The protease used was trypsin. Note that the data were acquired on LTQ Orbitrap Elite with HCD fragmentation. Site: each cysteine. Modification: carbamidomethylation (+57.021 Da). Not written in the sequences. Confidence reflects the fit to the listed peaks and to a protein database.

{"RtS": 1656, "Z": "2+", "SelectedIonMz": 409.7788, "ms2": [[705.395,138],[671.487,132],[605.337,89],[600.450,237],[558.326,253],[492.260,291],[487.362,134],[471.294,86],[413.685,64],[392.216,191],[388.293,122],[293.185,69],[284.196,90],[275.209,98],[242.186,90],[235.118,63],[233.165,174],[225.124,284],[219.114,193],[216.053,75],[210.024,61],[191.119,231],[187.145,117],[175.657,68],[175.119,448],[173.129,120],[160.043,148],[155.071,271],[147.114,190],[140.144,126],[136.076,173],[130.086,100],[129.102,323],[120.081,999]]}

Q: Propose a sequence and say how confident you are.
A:
- FAIVLKK (99%)

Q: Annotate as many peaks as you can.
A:
imm F 120.081
y1-H2O+ 129.102
y1-NH3+ 130.086
y1+ 147.114
a2+ 191.119
b2+ 219.114
y2+ 275.209
int(AIV) 284.196
y3+ 388.293
y4+ 487.362
y5+ 600.450
y6+ 671.487

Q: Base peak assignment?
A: That peak, m/z 120.081, is imm F: the immonium ion of phenylalanine.